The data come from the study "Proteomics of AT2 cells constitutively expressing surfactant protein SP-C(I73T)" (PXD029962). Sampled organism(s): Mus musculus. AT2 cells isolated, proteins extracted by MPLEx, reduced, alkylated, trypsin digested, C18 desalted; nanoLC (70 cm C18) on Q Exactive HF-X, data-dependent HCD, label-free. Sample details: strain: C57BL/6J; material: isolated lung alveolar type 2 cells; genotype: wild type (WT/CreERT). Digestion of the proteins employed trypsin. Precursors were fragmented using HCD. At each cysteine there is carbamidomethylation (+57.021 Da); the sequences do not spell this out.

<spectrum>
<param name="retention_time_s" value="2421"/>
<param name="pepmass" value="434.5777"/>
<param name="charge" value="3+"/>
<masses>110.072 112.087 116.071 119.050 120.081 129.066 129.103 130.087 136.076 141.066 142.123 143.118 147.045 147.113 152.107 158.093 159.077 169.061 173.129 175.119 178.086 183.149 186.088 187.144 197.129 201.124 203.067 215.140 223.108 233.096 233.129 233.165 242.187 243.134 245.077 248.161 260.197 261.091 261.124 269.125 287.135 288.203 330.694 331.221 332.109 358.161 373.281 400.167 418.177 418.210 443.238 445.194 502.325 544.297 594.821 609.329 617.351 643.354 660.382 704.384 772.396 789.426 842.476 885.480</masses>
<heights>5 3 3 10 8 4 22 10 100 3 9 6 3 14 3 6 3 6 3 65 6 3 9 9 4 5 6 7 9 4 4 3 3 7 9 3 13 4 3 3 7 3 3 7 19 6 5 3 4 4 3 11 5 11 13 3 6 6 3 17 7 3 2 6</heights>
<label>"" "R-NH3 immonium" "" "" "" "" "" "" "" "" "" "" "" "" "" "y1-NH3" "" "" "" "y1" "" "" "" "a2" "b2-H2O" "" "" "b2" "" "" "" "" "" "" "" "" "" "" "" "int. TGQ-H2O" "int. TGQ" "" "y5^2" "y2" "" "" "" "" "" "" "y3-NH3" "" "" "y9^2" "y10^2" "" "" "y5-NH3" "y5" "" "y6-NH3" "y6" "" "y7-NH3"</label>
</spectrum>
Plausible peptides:
  ITGQLESLERR | 99%
Modifications: none
Calculated mass: 1300.7099 Da
Precursor mass error: +1.0 ppm
Matched intensity: 30%
Cleavages seen: 6 of 10
Protein match: Microtubule-actin cross-linking factor 1, isoforms 6/7 (Macf1, Q69ZZ9)
Residues: 1236-1246
Species: Mus musculus
Order not shown by the fragments: G3-L5, S7-E9